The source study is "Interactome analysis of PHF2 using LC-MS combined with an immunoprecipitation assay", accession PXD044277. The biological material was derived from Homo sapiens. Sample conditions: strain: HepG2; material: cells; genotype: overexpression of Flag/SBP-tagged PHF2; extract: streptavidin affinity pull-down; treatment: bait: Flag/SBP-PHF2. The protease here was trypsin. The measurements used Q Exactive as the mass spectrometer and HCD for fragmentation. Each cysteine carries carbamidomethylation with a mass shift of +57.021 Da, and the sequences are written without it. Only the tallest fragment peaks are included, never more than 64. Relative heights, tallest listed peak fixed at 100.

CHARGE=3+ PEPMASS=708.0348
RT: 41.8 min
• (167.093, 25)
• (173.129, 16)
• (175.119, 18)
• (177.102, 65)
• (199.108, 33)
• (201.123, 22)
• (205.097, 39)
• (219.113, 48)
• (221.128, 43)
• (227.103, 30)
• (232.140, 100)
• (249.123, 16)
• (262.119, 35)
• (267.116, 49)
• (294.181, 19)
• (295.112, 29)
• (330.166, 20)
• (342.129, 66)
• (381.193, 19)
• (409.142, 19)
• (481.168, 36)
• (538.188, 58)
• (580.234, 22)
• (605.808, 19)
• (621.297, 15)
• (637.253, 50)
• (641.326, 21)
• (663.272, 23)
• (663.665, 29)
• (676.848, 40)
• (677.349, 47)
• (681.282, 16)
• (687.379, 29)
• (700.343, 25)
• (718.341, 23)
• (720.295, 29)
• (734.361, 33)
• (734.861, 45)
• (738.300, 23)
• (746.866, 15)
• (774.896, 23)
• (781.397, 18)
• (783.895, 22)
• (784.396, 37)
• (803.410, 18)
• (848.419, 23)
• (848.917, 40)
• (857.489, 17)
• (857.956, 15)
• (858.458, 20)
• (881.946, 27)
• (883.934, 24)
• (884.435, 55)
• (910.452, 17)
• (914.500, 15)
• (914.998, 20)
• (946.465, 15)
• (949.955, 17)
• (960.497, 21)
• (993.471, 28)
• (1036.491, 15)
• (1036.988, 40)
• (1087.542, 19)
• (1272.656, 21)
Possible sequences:
- YMITDIIGKDDGLGVENLR 0.90
Mods: none
Formula: C92H152N24O31S
Monoisotopic mass: 2121.0776 Da
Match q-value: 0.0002
Marked peaks:
y1	175.119
a2	267.116
b2	295.112
y6	687.379
b14++	746.866
y8	857.489
y16++	857.956
y16++ isotope	858.458
y17++	914.500
y17++ isotope	914.998
y10	1087.542
y12	1272.656